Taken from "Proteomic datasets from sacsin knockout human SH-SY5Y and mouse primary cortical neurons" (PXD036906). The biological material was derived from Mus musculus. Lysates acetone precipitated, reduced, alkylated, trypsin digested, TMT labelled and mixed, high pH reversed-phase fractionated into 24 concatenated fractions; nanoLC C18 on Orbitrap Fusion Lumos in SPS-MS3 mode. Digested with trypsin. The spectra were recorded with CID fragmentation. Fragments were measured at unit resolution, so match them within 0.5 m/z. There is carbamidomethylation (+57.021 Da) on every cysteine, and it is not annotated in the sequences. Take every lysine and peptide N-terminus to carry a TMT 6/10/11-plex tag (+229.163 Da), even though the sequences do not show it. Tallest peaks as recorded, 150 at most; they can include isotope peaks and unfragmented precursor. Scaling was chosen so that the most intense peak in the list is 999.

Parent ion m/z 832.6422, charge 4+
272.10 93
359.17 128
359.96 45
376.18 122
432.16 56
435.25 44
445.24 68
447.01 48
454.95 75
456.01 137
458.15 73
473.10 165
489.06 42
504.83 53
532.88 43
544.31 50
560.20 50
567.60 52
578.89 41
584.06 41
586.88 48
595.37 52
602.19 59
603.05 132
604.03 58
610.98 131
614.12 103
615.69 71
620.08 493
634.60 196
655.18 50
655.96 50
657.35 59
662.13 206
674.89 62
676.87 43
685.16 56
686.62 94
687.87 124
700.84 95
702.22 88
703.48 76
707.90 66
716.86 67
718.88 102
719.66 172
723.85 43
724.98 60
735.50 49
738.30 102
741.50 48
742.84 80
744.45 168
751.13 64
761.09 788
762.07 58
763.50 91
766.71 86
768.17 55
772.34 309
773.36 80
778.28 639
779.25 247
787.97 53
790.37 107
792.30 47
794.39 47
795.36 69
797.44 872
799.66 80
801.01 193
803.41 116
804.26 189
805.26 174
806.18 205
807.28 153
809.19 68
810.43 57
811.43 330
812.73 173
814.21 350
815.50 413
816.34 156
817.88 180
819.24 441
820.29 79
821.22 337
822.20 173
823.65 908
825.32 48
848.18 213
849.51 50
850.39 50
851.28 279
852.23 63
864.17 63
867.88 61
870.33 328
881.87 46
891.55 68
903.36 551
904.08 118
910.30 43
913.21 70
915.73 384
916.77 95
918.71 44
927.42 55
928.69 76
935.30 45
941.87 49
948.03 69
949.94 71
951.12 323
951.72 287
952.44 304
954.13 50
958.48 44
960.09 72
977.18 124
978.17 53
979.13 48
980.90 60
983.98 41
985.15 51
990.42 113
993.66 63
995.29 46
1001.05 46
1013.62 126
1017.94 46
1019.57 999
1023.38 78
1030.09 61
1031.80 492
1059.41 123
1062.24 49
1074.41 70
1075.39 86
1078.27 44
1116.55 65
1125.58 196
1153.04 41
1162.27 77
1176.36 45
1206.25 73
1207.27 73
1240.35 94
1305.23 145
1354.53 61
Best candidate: NIIEATHMYDNVAEACSTTEEVFNSPR (99%)
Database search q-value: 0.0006
Protein: Rho GTPase-activating protein 35 (Arhgap35, Q91YM2)
Position in protein: 946-972
Order not shown by the fragments: N1-Y9, D10-N11, V12-A13, T19-E21, P26-R27
Peaks accounted for: 272.10 [y2]; 359.17 [y3]; 473.10 [y4]; 620.08 [y5]; 766.71 [b11^2+]; 814.21 [y14^2+]; 851.28 [b13^2+]; 915.73 [b14^2+]; 951.72 [b15^2+]; 1013.62 [y18^2+]; 1031.80 [b16^2+]; 1075.39 [b17^2+]; 1125.58 [b18^2+]; 1305.23 [b21^2+]